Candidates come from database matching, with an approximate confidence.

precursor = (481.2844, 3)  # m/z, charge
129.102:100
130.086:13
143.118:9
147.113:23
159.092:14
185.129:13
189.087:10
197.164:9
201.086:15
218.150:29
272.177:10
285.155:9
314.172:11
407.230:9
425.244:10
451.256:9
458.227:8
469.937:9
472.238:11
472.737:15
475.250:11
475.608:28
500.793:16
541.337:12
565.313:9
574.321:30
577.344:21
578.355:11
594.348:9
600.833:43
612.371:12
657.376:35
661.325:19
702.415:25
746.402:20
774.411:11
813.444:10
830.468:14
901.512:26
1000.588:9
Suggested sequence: KLAEVAQKVQEAK 0.99
Formula: C63H112N18O20
Calculated mass: 1440.8300 Da
Precursor error: +0.9 ppm
Intensity explained: 74%
Cleavages seen: 11 of 12
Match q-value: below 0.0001
Source protein: Band 7 protein (Amuc_0578, B2UPD8)
Protein positions: 260-272
Taxon: Akkermansia muciniphila
Explained peaks:
- 147.113: y1
- 218.150: y2
- 475.250: y4
- 574.321: y5
- 702.415: y6
- 830.468: y7
- 901.512: y8
- 451.256: y8^2
- 1000.588: y9
- 500.793: y9^2
- 565.313: y10^2
- 600.833: y11^2
- 657.376: y12^2
- 541.337: b5
- 612.371: b6
- 129.102: y1-18
- 130.086: y1-17
- 458.227: y4-17
- 813.444: y7-17
- 407.230: y7-17^2
- 425.244: b4-17
- 475.608: parent-17^3
- 185.129: int LA
- 201.086: int AE
- 314.172: int LAE

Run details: Derived from Akkermansia muciniphila ATCC BAA-835. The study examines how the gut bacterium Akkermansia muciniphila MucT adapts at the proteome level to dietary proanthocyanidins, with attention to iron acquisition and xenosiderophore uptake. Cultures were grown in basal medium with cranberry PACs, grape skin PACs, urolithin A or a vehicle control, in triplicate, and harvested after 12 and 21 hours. The sample: strain: MucT (ATCC BAA-835); material: cells; medium: basal medium; treatment: vehicle control; time: 21 h. For digestion, trypsin was used. Setup: Orbitrap Exploris 480, HCD.